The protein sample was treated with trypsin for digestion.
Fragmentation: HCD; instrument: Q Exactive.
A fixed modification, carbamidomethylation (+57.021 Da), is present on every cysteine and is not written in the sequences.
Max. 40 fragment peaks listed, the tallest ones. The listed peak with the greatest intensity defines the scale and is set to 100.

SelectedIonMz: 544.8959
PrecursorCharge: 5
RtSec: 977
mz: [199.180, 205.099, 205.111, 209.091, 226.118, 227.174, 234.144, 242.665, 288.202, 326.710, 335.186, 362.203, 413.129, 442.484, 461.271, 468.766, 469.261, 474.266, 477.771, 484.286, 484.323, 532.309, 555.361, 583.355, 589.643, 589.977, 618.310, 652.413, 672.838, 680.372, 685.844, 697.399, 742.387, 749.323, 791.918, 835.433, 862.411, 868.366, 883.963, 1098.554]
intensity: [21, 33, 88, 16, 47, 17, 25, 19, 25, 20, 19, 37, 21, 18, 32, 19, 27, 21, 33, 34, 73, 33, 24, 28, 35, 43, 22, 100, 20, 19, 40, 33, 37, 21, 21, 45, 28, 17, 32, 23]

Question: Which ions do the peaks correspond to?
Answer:
* 234.144 = y2
* 335.186 = y7 2+
* 362.203 = y4
* 461.271 = y5
* 468.766 = b9-H2O 2+
* 469.261 = b9-NH3 2+
* 477.771 = b9 2+
* 484.286 = b5
* 532.309 = y6
* 555.361 = a6
* 583.355 = b6
* 589.643 = y17 3+
* 589.977 = y17 3+ M+1
* 680.372 = b7-NH3
* 685.844 = y13 2+
* 697.399 = b7
* 742.387 = y14 2+
* 791.918 = y15 2+
* 835.433 = y16 2+
* 883.963 = y17 2+

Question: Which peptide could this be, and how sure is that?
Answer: KGQGIVNKEPSVIGRPDFEHAVGASK
ID confidence: near certain

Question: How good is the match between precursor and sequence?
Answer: The expected m/z is 544.8954, making the error +0.9 ppm.